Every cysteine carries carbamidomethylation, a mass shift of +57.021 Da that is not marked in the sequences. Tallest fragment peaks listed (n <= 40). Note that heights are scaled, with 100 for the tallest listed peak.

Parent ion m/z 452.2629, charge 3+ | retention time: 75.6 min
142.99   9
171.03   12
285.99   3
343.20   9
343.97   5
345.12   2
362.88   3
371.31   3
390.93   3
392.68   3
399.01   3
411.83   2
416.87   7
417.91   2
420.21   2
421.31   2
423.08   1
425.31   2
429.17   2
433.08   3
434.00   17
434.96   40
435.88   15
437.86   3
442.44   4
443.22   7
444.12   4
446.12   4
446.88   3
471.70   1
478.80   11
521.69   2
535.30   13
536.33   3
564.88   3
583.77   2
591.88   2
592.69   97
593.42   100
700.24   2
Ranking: {"GLDIVDVLFVHK": "99%"}
Formula: C64H103N15O17
Intensity explained: 36%
Order taken from the database: G1-L2, V5-K12
Marked peaks: a2 = 142.99, b2 = 171.03, b3 = 285.99, b4 = 399.01, y8 2+ = 478.80, y9 2+ = 535.30, y10 2+ = 592.69

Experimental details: Enzyme: trypsin. Fragmentation method: CID. Fragments were measured at unit resolution, so match them within 0.5 m/z.